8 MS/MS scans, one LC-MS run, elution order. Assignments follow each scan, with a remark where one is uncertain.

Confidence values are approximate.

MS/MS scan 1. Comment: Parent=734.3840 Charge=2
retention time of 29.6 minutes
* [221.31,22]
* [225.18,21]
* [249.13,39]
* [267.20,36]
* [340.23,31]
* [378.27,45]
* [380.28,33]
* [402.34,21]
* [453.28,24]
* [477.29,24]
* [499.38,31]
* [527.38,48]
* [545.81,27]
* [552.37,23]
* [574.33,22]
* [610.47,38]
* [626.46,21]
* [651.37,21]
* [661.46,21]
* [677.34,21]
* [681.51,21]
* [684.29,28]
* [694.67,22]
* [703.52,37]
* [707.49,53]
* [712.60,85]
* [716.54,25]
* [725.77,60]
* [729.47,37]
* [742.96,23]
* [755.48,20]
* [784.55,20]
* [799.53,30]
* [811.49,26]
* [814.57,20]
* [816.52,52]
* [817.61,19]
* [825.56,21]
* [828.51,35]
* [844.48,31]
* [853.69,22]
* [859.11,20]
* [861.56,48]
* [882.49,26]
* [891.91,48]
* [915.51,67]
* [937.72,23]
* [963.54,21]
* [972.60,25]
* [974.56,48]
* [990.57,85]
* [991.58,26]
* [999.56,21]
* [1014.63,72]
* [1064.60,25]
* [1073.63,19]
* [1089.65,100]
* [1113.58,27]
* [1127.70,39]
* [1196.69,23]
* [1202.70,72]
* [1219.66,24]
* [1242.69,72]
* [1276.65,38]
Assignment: SHDIVVIEGDGIGR via the M+1 peak, probability 0.99
Peak assignments: 1014.63 y10 | 1242.69 y12 | 915.51 y9 | 816.52 y8 | 1127.70 y11 | 703.52 y7 | 340.23 b3 | 453.28 b4 | 552.37 b5 | 574.33 y6 | 402.34 y4 | 651.37 b6 | 225.18 b2 | 817.61 y8 iso1

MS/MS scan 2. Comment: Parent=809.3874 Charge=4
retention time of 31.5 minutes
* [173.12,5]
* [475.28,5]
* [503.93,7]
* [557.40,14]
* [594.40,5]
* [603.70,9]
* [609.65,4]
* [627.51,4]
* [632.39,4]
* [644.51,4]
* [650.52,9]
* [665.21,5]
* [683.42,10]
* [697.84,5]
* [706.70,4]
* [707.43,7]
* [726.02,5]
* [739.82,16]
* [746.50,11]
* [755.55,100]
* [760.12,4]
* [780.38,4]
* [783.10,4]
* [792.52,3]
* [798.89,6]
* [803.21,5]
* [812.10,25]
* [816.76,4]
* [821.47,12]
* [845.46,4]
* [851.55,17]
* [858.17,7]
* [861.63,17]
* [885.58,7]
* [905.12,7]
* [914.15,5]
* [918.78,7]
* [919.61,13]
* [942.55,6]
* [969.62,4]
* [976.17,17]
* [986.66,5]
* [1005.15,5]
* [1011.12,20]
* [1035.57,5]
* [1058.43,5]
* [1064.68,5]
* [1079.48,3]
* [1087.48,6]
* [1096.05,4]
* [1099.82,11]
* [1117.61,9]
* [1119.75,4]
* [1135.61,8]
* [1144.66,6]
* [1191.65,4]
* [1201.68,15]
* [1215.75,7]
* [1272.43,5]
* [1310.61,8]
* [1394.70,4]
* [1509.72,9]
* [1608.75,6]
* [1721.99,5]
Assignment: NRPIYEAHDTPAIYQGGEDAAIADASFNAR via the M+1 peak, probability 0.99
Peak assignments: 755.55 b6-H2O | 851.55 y8 | 739.82 b13 2+ | 821.47 b14 2+ or y24 3+ | 1099.82 b20 2+ | 683.42 b12 2+ | 1135.61 b21 2+ | 885.58 b15 2+ | 905.12 b16-H2O 2+ | 942.55 b17 2+ | 665.21 y6 | 1035.57 y10 | 914.15 b16 2+ | 1064.68 b19 2+ | 594.40 y5 | 780.38 y7 | 644.51 b5 | 1079.48 b9-NH3

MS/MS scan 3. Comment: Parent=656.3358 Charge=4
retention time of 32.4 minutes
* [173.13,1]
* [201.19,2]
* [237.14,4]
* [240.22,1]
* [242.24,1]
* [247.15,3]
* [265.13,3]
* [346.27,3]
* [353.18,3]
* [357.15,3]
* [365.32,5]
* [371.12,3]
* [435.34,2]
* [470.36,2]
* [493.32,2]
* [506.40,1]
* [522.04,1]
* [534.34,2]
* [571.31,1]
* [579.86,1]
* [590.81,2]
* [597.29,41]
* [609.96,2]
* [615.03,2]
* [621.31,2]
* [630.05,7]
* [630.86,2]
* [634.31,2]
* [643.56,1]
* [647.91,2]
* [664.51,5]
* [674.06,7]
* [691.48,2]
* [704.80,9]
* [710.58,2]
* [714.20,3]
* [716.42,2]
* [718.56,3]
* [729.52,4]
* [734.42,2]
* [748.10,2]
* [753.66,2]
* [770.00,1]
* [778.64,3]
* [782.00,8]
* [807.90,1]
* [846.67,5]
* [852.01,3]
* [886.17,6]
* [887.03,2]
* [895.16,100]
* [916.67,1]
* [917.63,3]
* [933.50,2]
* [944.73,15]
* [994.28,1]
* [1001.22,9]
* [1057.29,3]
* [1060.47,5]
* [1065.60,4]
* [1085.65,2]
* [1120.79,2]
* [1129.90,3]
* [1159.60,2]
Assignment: HALLAQGPEFEVVASHSQALAQC[+57.0215]R via the M+3 peak, probability 0.99
Peak assignments: 597.29 b11 2+ | 664.51 y12 2+ | 846.67 y7 | 917.63 b9 | 714.20 y13 2+ | 718.56 y6 | 852.01 y15 2+ | 778.64 y14 2+

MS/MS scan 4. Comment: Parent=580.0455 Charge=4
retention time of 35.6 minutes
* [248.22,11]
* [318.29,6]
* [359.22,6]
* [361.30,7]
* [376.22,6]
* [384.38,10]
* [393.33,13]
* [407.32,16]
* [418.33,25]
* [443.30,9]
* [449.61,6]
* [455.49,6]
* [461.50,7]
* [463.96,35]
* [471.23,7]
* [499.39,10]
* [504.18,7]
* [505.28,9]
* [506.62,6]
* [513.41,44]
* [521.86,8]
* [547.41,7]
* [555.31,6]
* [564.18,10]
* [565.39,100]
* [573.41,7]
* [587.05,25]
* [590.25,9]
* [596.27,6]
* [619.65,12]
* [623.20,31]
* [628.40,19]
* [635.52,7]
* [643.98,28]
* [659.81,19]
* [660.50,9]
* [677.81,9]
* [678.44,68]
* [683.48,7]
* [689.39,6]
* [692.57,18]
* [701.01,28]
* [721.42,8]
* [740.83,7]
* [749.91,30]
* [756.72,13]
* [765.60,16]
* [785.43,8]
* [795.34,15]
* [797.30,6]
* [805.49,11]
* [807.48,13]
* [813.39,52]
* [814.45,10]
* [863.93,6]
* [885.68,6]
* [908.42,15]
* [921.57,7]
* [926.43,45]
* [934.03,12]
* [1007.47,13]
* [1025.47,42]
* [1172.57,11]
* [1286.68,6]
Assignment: FALEEVEGSVQDAYAKEFKR via the M+1 peak, probability 0.99
Peak assignments: 749.91 y13 2+ | 643.98 b12-H2O 2+ | 628.40 y10 2+ | 1007.47 b18 2+ | 619.65 y16 3+ or y10-H2O 2+ | 934.03 b17 2+ | 805.49 b15 2+ or y14-H2O 2+ | 677.81 y11 2+ | 590.25 b5 | 443.30 b4-H2O | 721.42 y12 2+ | 471.23 y7 2+ | 1286.68 b12-H2O | 863.93 y15 2+

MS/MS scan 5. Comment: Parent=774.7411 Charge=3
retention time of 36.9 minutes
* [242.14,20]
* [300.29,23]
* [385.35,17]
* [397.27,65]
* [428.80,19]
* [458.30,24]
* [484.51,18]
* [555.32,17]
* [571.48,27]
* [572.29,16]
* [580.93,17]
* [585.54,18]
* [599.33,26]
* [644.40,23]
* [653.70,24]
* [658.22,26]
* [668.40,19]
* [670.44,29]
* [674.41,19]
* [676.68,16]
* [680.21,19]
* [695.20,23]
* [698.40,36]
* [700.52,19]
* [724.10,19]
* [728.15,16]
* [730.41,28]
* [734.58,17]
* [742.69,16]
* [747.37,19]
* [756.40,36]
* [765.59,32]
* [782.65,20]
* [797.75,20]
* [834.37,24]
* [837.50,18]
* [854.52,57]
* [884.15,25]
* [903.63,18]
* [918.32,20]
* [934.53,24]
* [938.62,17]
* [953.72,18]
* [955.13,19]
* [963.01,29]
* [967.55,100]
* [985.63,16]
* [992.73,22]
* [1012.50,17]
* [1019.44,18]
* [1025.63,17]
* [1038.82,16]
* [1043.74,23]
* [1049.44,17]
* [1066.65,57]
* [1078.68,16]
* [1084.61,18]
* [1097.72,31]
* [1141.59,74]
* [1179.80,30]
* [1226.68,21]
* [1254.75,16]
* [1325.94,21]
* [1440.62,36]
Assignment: VAALEDVEGQEIVIGRDEPPAL via the M+2 peak, probability 0.99
Peak assignments: 967.55 y9 | 1141.59 b11 | 397.27 y4 | 1066.65 y10 | 854.52 y8 | 698.40 b7 | 1179.80 y11 | 670.44 a7 | 571.48 b11 2+ | 599.33 b6 | 300.29 y3 | 242.14 b3 | 747.37 y14 2+ | 668.40 b13-H2O 2+ | 953.72 b18-H2O 2+ | 484.51 y9 2+ or b5 | 1012.50 b10 | 1254.75 b12

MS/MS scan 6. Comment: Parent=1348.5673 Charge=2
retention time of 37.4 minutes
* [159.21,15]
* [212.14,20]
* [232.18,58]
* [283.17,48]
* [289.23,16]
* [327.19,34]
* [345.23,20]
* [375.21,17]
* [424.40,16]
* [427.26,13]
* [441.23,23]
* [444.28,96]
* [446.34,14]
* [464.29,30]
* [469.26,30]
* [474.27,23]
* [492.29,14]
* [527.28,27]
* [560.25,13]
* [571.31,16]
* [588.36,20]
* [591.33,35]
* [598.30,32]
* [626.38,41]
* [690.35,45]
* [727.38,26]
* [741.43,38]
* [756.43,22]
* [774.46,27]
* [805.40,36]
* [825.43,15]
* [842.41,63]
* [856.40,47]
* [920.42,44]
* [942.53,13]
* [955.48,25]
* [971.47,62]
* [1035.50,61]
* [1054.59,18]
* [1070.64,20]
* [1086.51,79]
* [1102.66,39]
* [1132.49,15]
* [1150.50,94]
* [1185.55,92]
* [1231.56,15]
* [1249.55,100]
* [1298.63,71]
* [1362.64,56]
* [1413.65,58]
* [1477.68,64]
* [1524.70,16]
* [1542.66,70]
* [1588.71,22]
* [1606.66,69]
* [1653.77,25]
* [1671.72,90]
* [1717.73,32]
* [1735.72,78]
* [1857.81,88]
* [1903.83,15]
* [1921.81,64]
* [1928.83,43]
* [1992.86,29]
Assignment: SVTGFPNAWEEDIVDDDDVM[+15.9949]PDGR via the M+1 peak, probability 0.70 or SVTGFPN[+0.9840]AWEEDIVDDDDVM[+15.9949]PDGR, probability 0.20
Either deamidation, or the instrument picked a heavier isotope.
Peak assignments (top candidate): 1249.55 y11 | 444.28 y4 | 1150.50 y10 | 1735.72 y15 | 1606.66 y14 | 1921.81 y16 | 1477.68 y13 | 1035.50 y9 | 232.18 y2 | 1362.64 y12 | 690.35 y6 | 920.42 y8 | 1102.66 y19 2+ | 805.40 y7 | 591.33 y5 | 327.19 b4-H2O | 464.29 a5 | 1992.86 y17 | 774.46 b8 | 474.27 b5-H2O | 756.43 b8-H2O | 1588.71 y14-H2O | 345.23 b4 | 571.31 b6-H2O | 1903.83 y16-H2O | 1132.49 y10-H2O | 1231.56 y11-H2O | 492.29 b5 | 427.26 y4-NH3 | 942.53 b9-H2O

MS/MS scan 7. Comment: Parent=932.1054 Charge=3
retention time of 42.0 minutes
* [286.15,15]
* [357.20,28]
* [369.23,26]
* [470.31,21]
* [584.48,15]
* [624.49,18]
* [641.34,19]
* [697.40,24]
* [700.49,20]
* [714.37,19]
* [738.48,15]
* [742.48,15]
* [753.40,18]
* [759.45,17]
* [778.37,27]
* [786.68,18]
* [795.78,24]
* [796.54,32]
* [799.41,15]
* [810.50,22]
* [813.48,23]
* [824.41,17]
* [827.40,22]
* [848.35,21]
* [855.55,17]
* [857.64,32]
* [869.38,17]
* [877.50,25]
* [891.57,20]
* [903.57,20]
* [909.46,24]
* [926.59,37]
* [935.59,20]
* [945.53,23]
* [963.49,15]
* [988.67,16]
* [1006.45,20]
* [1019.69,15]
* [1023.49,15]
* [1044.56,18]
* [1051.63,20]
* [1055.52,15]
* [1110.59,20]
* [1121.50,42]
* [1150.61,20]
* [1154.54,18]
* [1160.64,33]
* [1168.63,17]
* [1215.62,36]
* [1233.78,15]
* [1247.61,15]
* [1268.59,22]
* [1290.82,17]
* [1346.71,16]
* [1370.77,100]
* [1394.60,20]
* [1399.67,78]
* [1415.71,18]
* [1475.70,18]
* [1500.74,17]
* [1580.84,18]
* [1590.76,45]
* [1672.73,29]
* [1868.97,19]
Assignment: [+57.0215]-IDALNDAGVPVGDTPEEVADHVEDFL, probability 0.60 or ID[+57.0215]ALNDAGVPVGDTPEEVADHVEDFL, probability 0.10
The doubt is over which residue is modified.
Peak assignments (top candidate): 1399.67 y12 | 1672.73 y15 | 357.20 b3 | 877.50 y16-H2O 2+ | 909.46 b9-NH3 | 945.53 y8 | 827.40 b8 | 470.31 b4 | 1006.45 b10-NH3 | 700.49 y12 2+ | 1868.97 y17 | 1044.56 y9 | 753.40 b7-NH3 | 1475.70 b15-NH3 | 759.45 y6 | 1500.74 y13 | 799.41 a8 or y14-H2O 2+ | 584.48 b5 | 1023.49 b10 | 286.15 b2

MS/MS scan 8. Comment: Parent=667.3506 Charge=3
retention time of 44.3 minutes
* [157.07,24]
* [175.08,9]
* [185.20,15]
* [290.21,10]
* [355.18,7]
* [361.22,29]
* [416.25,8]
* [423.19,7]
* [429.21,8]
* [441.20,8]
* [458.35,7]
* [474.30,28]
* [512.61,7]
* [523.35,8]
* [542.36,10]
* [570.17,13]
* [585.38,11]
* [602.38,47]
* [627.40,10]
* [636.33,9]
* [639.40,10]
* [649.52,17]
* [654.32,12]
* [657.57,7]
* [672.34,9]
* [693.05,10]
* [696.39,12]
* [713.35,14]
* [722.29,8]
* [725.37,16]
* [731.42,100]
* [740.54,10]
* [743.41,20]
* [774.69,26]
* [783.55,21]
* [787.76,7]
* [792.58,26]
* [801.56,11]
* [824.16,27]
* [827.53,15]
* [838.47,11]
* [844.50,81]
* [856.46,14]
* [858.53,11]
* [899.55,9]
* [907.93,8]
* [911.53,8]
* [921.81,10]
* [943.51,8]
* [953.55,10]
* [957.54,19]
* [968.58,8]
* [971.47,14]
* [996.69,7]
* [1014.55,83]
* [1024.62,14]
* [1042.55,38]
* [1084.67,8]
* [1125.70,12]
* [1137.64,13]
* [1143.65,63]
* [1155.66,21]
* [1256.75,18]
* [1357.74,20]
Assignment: AISGSPETIEGLLEQLADR via the M+1 peak, probability 0.99
Peak assignments: 731.42 y6 | 1014.55 y9 | 844.50 y7 | 1143.65 y10 | 602.38 y5 | 1042.55 b11 | 361.22 y3 | 474.30 y4 | 792.58 y14 2+ | 157.07 y1-H2O or a2 | 783.55 y14-H2O 2+ | 1155.66 b12 | 1357.74 y12 | 743.41 b8 | 957.54 y8 | 1256.75 y11 | 725.37 b8-H2O | 185.20 b2 | 856.46 b9 | 713.35 y6-H2O | 1137.64 b12-H2O | 585.38 y5-NH3 | 838.47 b9-H2O | 290.21 y2 | 175.08 y1 | 429.21 b9 2+ | 907.93 y17 2+ | 416.25 b5 | 996.69 y9-H2O

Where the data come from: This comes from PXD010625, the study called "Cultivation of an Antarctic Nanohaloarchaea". Experimental condition: run type: fraction series; organism: Candidatus Nanohaloarchaeum antarcticus with Halorubrum lacusprofundi (enrichment co-culture); material: cells (whole cell protein extract); extract: SDS-PAGE gel slice, in-gel trypsin digest; fraction: gel slice below 52 kDa. Digest: trypsin. Acquisition instrument: Orbitrap Fusion Lumos. Fragment masses are of low resolution, good to about 0.5 m/z.